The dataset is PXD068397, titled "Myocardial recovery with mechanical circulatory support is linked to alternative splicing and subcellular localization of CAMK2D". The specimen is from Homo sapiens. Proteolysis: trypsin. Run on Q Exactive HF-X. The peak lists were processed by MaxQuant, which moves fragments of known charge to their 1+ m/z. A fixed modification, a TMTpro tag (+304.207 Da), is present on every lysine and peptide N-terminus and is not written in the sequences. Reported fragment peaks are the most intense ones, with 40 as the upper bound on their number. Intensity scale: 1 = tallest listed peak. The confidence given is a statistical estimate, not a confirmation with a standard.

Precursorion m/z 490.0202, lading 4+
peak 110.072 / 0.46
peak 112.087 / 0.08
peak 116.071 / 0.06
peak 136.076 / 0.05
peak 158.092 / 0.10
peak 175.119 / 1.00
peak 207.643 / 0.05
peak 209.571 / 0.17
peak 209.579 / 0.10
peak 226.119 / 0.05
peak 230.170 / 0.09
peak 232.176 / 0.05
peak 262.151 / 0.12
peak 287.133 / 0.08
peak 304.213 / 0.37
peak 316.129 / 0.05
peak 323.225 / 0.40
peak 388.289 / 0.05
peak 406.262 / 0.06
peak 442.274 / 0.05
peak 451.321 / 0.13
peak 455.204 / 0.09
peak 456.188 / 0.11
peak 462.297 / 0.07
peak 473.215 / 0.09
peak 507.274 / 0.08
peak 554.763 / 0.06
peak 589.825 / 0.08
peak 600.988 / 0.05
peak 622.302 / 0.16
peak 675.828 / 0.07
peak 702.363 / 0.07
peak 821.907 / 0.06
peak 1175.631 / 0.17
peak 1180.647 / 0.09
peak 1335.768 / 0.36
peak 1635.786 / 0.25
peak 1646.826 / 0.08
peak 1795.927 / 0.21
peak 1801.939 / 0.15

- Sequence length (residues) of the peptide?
  11 residues in total.

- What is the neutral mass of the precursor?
  Neutral mass: 1956.052 Da; formula: (m/z − 1.00728) × 4.

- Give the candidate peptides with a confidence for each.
  SDDNRESLEKR (confidence 98%)

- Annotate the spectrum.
  112.087 Imm-R-NH3
158.092 y1-NH3
175.119 y1
304.213 y2++
507.274 b2
554.763 b7++
622.302 b3
675.828 b9++
1335.768 y8

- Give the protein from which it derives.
  UMP-CMP kinase (CMPK1, P30085), residues 141 to 151.

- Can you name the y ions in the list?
  y1, y2 and y8.

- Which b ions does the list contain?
  b2, b3, b7 and b9.